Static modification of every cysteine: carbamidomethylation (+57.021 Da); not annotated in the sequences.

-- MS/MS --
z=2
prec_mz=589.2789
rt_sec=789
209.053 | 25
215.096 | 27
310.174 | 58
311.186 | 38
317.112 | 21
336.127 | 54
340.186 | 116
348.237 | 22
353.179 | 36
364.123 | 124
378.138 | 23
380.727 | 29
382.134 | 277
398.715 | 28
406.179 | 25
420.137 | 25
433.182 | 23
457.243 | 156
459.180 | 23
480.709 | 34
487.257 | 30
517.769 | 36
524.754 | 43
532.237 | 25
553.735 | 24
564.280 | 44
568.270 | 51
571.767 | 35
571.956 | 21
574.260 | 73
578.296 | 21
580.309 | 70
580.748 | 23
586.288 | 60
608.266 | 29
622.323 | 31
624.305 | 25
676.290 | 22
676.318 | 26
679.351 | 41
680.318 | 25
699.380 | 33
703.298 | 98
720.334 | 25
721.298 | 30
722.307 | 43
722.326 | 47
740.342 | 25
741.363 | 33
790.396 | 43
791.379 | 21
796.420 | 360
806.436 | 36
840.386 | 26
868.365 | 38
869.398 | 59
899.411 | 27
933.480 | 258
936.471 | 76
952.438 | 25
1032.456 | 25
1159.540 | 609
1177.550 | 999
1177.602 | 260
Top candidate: EDHPLEFYK (99%)
Molecular formula: C55H76N12O17 | Cleavages seen: 6 of 8 | Protein match: Regulatory protein SIR3 (SIR3, P06701) | Position in protein: 112-120 | Taxon: Saccharomyces cerevisiae | Measured neutral mass: 1176.543 Da
Identified fragments: 1177.550 parent; 796.420 y6; 382.134 b3; 933.480 y7; 457.243 y3; 364.123 b3-H2O; 340.186 internal PLE; 703.298 b6-H2O; 574.260 b5-H2O; 586.288 y4; 310.174 y2; 568.270 y4-H2O; 524.754 y8++; 487.257 internal PLEF; 398.715 y6++

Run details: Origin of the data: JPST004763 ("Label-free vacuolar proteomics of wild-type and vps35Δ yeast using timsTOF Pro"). Sample origin: Saccharomyces cerevisiae. Conditions of this sample: strain: BY4741; material: isolated vacuoles; genotype: vps35 deletion; time: stationary phase. The proteins had been digested by trypsin. Spectra were acquired on timsTOF Pro.